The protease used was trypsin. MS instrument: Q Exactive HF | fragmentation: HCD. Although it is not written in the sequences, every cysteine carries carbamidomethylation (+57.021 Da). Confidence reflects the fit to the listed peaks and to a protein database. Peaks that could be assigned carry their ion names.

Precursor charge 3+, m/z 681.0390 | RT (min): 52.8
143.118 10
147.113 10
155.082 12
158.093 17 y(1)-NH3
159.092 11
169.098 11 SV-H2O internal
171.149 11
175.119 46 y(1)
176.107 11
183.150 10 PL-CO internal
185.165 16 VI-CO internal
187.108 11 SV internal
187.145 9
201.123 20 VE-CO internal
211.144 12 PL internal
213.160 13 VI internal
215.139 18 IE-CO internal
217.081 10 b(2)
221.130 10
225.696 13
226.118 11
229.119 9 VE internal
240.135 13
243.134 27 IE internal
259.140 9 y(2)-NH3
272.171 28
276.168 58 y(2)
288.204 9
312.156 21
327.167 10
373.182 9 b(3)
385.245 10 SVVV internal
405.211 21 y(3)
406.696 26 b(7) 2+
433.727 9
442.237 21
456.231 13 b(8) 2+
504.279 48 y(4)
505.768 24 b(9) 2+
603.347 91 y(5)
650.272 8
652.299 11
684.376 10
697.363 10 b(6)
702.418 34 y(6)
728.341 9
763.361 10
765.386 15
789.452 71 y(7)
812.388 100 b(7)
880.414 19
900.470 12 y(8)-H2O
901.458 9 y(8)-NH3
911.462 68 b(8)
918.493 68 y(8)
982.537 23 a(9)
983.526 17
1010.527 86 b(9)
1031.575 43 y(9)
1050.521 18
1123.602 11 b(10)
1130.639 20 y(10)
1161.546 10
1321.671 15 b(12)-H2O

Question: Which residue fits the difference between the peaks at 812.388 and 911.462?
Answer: Spacing 99.074 -> valine (V), residue mass 99.068.

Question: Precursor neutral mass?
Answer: With 1.00728 as the proton mass, (m/z − 1.00728) × 3 = 2040.095 Da.

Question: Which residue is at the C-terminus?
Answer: Arginine [R].

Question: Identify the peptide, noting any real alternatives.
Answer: TDRPLNDVVIESVVVETR (almost certain)

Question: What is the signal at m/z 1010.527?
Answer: The peak at m/z 1010.527 comes from b(9), that is, the first 9 residues (TDRPLNDVV), charge 1+.